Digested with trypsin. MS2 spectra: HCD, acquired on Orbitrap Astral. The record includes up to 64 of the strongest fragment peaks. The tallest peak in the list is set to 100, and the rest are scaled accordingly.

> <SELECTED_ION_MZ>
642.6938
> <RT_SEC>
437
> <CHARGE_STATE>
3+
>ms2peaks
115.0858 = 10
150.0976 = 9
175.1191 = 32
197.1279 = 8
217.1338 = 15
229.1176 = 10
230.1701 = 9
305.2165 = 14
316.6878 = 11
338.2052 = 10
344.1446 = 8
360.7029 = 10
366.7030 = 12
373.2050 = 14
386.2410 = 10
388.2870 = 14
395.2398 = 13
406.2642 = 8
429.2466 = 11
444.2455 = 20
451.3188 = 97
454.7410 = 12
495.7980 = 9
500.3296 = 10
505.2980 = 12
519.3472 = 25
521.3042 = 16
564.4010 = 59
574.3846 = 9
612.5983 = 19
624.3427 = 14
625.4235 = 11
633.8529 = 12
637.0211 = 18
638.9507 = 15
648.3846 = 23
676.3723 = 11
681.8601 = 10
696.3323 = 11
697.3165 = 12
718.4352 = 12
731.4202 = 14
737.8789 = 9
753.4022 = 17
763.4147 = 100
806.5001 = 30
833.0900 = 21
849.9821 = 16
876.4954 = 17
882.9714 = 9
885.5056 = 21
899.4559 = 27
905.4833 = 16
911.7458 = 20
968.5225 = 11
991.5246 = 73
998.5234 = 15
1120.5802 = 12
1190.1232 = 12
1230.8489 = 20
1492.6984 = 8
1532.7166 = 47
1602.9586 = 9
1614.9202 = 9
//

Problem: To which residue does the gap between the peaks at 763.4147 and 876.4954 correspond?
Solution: A gap of 113.0807 fits leucine or isoleucine (L/I), residue mass 113.0841.

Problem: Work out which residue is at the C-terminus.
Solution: The residue is lysine (K).

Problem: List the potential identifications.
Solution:
1. (tmtpro)-TIEDLDENQLK(tmtpro) 0.99

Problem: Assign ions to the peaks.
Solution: cleaved tag = 305.2165, int DLD = 344.1446, y4-NH3^2 = 395.2398, b1 = 406.2642, y1 = 451.3188, b2 = 519.3472, y2 = 564.4010, prec-NH3^3 = 637.0211, b3 = 648.3846, b4 = 763.4147, y4 = 806.5001, b5 = 876.4954, b6 = 991.5246, b7 = 1120.5802

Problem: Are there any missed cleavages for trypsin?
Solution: Missed cleavages: none.

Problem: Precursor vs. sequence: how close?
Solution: Taking 642.6940 as the calculated m/z, the error equals -0.4 ppm.

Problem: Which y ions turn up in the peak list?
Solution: y1, y2 and y4.